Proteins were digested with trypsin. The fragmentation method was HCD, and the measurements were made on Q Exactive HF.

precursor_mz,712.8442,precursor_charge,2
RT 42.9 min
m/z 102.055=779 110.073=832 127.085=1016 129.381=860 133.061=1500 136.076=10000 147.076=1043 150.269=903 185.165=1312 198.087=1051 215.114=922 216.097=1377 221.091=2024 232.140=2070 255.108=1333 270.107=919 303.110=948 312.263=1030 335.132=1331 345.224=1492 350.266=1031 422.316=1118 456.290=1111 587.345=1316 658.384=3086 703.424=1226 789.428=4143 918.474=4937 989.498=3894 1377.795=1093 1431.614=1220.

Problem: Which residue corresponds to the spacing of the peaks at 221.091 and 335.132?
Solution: The two peaks differ by 114.041; this matches asparagine (N), residue mass 114.043.

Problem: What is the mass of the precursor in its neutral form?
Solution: Evaluating 2 × (m/z − 1.00728) gives 1423.674 Da.

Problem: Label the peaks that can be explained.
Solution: 232.140 -> y2 +GR, 345.224 -> y3 +L, 587.345 -> y5 +EI, 658.384 -> y6 +A, 789.428 -> y7 +M, 918.474 -> y8 +E, 989.498 -> y9 +A, 221.091 -> b2 +YG, 335.132 -> b3 +N, 215.114 -> y2-NH3, 198.087 -> NT-H2O internal, 216.097 -> NT internal, 102.055 -> immonium E, 136.076 -> immonium Y

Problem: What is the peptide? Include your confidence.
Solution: YGNTAEMAEILGR (confidence 99%)

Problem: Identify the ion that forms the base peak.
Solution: It is immonium Y at m/z 136.076: the immonium ion of tyrosine.

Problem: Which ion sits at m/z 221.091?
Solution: The signal at m/z 221.091 is annotated b2: the first 2 residues (YG), charge 1+.

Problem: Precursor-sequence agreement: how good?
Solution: Error -1.9 ppm vs. calculated m/z 712.8456.